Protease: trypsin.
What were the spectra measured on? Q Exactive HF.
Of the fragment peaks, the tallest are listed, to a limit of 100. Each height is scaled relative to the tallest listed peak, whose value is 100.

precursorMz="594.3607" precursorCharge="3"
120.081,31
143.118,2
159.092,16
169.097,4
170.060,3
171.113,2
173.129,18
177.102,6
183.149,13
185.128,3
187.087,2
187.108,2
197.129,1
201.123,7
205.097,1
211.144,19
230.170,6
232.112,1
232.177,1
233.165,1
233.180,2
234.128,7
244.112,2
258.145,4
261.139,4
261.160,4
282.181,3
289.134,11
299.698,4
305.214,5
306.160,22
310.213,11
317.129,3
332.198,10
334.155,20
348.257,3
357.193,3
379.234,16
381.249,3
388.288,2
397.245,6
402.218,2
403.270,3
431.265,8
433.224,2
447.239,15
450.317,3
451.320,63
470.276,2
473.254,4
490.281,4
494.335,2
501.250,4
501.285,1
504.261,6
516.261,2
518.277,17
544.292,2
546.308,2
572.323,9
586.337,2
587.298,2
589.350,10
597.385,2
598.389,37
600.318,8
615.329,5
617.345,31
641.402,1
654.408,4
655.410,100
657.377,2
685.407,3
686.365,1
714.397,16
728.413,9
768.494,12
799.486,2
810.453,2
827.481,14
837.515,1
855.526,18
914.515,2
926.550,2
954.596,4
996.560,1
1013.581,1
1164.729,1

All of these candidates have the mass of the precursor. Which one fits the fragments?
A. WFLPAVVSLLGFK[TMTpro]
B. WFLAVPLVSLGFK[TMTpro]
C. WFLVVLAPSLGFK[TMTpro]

Choice B, WFLAVPLVSLGFK[TMTpro].

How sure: 99%
Peak labels:
- y1, 451.32
- y2, 598.39
- y2^2, 299.70
- y3, 655.41
- y4, 768.49
- y5, 855.53
- y6, 954.60
- y8, 1164.73
- b2, 334.16
- b3, 447.24
- b4, 518.28
- b5, 617.35
- b6, 714.40
- b7, 827.48
- b8, 926.55
- b9, 1013.58
- y5-18, 837.52
- a2, 306.16
- a4, 490.28
- a5, 589.35
- a7, 799.49
- internal-AV-28, 143.12
- internal-VS-18, 169.10
- internal-AV, 171.11
- internal-SL-28, 173.13
- internal-GF-28, 177.10
- internal-PL-28, 183.15
- internal-LA, 185.13
- internal-VS, 187.11
- internal-VP, 197.13
- internal-SL, 201.12
- internal-GF, 205.10
- internal-PL, 211.14
- internal-FL-28, 233.17
- internal-SLG, 258.15
- internal-FL, 261.16
- internal-VPL, 310.21
- internal-FLA, 332.20
- internal-LAVP, 381.25
- internal-PLVS, 397.25
- internal-FLAV, 431.27
- Imm-F, 120.08
- Imm-W, 159.09
- intact tag, 305.21